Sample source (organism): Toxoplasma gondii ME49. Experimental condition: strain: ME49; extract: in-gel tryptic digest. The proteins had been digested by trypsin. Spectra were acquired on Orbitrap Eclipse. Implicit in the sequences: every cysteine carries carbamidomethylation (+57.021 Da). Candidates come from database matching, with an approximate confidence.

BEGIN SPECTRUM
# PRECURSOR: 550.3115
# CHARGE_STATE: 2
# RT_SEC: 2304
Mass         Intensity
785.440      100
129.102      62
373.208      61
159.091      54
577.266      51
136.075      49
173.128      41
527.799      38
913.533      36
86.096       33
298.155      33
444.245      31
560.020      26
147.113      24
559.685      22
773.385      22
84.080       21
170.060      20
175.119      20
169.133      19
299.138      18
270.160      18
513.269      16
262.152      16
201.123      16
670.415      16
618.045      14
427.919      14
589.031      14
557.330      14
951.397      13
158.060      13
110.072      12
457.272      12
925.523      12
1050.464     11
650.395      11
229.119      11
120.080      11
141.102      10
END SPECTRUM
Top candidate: WKDLIAPEK (99%)
Modified residues: none
Monoisotopic mass: 1098.6073 Da
Mass error: +1.0 ppm
Explained intensity: 52%
Bonds covered: 7 of 8
Protein: Ribosomal L1p/L10e family protein (TGME49_314750, A0A125YLK2)
Organism: Toxoplasma gondii
Fragment matches: y1 = 147.11 | y3 = 373.21 | y4 = 444.25 | y5 = 557.33 | y6 = 670.42 | y7 = 785.44 | y8 = 913.53 | y8^2 = 457.27 | y1-H2O = 129.10 | y5-H2O^2 = 270.16 | b2-NH3 = 298.16 | internal-DL-CO = 201.12 | internal-DL = 229.12 | immonium K-NH3 = 84.08 | immonium L/I = 86.10 | immonium W = 159.09